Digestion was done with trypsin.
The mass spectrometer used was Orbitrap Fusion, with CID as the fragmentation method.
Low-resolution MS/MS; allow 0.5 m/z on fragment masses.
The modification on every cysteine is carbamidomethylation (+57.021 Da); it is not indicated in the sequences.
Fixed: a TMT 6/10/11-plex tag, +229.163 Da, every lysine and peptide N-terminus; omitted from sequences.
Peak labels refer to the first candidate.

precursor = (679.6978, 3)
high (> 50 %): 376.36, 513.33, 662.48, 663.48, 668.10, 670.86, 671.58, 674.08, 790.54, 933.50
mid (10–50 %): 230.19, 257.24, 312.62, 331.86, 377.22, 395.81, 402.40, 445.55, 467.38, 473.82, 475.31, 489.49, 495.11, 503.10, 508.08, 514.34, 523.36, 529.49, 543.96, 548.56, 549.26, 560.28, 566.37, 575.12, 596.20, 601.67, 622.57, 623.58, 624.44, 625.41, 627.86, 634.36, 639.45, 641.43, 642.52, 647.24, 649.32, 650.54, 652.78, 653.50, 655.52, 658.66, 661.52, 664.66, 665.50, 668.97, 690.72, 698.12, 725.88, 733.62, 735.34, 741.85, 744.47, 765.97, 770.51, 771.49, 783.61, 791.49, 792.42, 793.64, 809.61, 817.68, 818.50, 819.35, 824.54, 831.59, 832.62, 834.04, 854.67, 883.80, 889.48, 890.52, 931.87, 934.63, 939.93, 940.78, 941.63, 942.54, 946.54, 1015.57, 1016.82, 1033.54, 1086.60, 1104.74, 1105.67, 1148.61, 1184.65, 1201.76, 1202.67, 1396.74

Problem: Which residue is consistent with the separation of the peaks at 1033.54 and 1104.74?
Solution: Gap: 71.20 | Match: alanine (A) | Residue mass: 71.04

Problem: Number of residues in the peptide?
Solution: 14 residues long.

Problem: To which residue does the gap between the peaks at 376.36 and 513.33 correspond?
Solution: Gap of 136.97 observed, consistent with residue mass 137.06 for histidine (H).

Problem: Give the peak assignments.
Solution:
376.36 → y1+ +K
513.33 → y2+ +H
257.24 → y2++
641.43 → y3+ +Q
770.51 → y4+ +E
933.50 → y5+ +Y
467.38 → y5++
1148.61 → y8+ +GSA
575.12 → y8++
624.44 → y9++ +V
549.26 → b3+ +GDF
662.48 → b4+ +I
790.54 → b5+ +Q
889.48 → b6+ +V
946.54 → b7+ +G
473.82 → b7++
1033.54 → b8+ +S
1104.74 → b9+ +A
1396.74 → b11+ +YE
831.59 → b13++ +QH
1015.57 → b8-H2O+
674.08 → precursor-H2O+++
377.22 → y1+ 13C
514.34 → y2+ 13C
771.49 → y4+ 13C
791.49 → b5+ 13C
934.63 → y5+ 13C
1105.67 → b9+ 13C

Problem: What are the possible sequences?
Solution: GDFIQVGSAYEQHK
How sure: 0.99

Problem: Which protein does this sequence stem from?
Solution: Inositol 1,4,5-trisphosphate receptor-interacting protein-like 2 (ITPRIPL2, Q3MIP1), residues 154 to 167.